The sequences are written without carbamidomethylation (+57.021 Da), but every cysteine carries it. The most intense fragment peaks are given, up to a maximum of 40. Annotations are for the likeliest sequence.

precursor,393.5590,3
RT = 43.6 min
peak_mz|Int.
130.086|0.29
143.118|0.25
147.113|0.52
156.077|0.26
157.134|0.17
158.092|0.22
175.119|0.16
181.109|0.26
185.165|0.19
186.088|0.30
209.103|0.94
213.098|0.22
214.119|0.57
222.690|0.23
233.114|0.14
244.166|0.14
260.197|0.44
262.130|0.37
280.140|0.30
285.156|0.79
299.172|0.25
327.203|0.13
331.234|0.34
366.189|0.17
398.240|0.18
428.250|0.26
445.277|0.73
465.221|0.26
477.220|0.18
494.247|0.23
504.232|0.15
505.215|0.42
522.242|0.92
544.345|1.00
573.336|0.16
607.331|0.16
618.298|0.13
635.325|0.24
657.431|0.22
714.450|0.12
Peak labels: 147.113 [y_1 +K]; 260.197 [y_2 +L]; 331.234 [y_3 +A]; 445.277 [y_4 +N]; 544.345 [y_5 +V]; 657.431 [y_6 +L]; 714.450 [y_7 +G]; 209.103 [b_2 +HA]; 280.140 [b_3 +A]; 465.221 [b_5 +NA]; 233.114 [b_5^2]; 522.242 [b_6 +G]; 635.325 [b_7 +L]; 130.086 [y_1-NH3]; 428.250 [y_4-NH3]; 262.130 [b_3-H2O]; 504.232 [b_6-H2O]; 505.215 [b_6-NH3]; 618.298 [b_7-NH3]; 181.109 [a_2]; 494.247 [a_6]; 607.331 [a_7]; 158.092 [int AN-CO]; 186.088 [int AN]; 214.119 [int VN]; 285.156 [int VNA]; 299.172 [int NAL]; 327.203 [int LVN]; 398.240 [int LVNA]
Proposed sequence: HAANAGLVNALK
Reliability: 0.99
Not ruled out: nothing close
Calculated monoisotopic mass: 1177.6568 Da
Explained intensity: 84%
Cleavages seen: 9 of 11
From protein: L-ascorbate peroxidase (KK1_003177, A0A151SQ14)
Location: 157-168
Organism: Cajanus cajan

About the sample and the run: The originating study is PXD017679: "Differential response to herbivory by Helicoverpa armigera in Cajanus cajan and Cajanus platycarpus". The sample under study is from Cajanus cajan. Cleaved with trypsin. The experiment used Q Exactive HF as its mass spectrometer.